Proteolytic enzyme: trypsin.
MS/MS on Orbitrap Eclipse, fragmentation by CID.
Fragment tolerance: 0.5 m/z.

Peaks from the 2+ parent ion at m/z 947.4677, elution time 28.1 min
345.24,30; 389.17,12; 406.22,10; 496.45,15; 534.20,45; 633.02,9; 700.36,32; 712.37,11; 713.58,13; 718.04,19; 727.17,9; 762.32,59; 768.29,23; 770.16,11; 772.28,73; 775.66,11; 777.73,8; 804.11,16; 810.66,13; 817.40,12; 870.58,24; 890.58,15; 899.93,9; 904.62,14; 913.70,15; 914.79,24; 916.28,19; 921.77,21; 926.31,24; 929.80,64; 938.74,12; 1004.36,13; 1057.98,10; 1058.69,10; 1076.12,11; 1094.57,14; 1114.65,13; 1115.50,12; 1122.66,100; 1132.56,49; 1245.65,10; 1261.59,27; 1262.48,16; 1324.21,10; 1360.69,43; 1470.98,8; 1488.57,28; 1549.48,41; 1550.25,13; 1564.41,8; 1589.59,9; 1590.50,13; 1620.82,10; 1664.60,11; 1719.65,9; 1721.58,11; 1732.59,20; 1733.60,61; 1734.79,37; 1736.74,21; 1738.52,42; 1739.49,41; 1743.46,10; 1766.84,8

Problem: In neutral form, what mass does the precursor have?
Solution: With 1.00728 as the proton mass, (m/z − 1.00728) × 2 = 1892.921 Da.

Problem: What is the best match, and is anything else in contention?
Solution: (tmtpro)-TQVEQCEPTNDAVR
Match probability: 0.99
Next best: none

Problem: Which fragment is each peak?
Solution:
- y3, 345.24
- b1, 406.22
- b2, 534.20
- b4, 762.32
- y7, 772.28
- b5, 890.58
- precursor-H2O++, 938.74
- y9, 1004.36
- b7, 1122.66
- y10, 1132.56
- y11, 1261.59
- y11 13C, 1262.48
- y12, 1360.69
- y13, 1488.57
- b11, 1549.48
- b12, 1620.82
- b13, 1719.65

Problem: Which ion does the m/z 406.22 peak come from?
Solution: That peak, m/z 406.22, is b1: the first residue (T), charge 1+.

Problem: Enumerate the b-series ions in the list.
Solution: b1, b2, b4, b5, b7, b11, b12 and b13.

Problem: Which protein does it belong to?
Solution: Glycogen [starch] synthase, liver (Gys2, Q8VCB3), residues 76 to 89.

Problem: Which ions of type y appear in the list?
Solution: y3, y7, y9, y10, y11, y12 and y13.